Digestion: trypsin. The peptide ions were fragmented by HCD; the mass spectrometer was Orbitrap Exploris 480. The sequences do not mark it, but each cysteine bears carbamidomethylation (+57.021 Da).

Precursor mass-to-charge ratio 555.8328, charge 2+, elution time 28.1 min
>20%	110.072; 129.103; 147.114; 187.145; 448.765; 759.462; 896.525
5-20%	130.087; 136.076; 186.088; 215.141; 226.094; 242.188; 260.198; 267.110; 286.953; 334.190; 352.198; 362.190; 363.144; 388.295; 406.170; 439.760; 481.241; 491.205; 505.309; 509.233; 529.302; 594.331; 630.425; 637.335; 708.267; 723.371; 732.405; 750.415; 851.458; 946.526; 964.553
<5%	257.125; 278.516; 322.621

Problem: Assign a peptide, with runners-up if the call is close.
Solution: TIHELEKLK 99%

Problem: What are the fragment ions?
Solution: 147.114 is y1, 260.198 is y2, 388.295 is y3, 630.425 is y5, 759.462 is y6, 896.525 is y7, 448.765 is y7++, 505.309 is y8++, 215.141 is b2, 352.198 is b3, 481.241 is b4, 594.331 is b5, 723.371 is b6, 362.190 is b6++, 851.458 is b7, 964.553 is b8, 129.103 is y1-H2O, 130.087 is y1-NH3, 242.188 is y2-H2O, 439.760 is y7-H2O++, 334.190 is b3-H2O, 946.526 is b8-H2O, 187.145 is a2, 267.110 is internal HE, 110.072 is imm(H)

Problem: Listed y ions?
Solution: y1, y2, y3, y5, y6, y7 and y8.

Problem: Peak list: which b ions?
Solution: b2, b3, b4, b5, b6, b7 and b8.

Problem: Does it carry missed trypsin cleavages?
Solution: The enzyme failed to cut after K7, giving a count of 1.

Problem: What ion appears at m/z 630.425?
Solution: The signal at m/z 630.425 corresponds to y5, namely the last 5 residues (LEKLK), charge 1+.